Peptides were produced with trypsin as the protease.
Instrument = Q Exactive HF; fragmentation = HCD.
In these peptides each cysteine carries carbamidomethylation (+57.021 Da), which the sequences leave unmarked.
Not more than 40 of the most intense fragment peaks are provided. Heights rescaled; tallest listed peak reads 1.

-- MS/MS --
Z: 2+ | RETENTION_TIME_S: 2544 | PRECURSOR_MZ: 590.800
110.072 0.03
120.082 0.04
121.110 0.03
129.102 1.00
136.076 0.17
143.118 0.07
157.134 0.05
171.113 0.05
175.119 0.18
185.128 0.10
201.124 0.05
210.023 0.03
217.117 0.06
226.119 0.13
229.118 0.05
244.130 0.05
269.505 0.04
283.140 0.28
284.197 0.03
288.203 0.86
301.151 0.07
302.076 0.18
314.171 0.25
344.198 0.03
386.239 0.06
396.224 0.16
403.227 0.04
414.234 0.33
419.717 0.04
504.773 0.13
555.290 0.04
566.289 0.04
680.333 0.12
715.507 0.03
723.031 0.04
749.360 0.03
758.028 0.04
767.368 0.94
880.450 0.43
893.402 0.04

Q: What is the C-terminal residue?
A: R (arginine).

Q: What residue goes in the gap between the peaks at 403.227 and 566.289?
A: Measured gap 163.062 versus residue mass 163.063: a match to tyrosine (Y).

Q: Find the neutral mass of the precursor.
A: Computed: 1179.585 Da. Method: (m/z − 1.00728) × 2.

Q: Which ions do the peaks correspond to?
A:
m/z 175.119: y_1 +R
m/z 288.203: y_2 +L
m/z 403.227: y_3 +D
m/z 566.289: y_4 +Y
m/z 680.333: y_5 +N
m/z 767.368: y_6 +S
m/z 880.450: y_7 +I
m/z 504.773: y_8^2 +K
m/z 301.151: b_3 +GDK
m/z 414.234: b_4 +I
m/z 893.402: b_8
m/z 749.360: y_6-18
m/z 283.140: b_3-18
m/z 396.224: b_4-18
m/z 386.239: a_4
m/z 201.124: int. IS
m/z 229.118: int. DL
m/z 244.130: int. DK
m/z 136.076: immonium Y

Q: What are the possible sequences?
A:
1. GDKISNYDLR	almost certain, 99%

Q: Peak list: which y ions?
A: y1, y2, y3, y4, y5, y6, y7 and y8.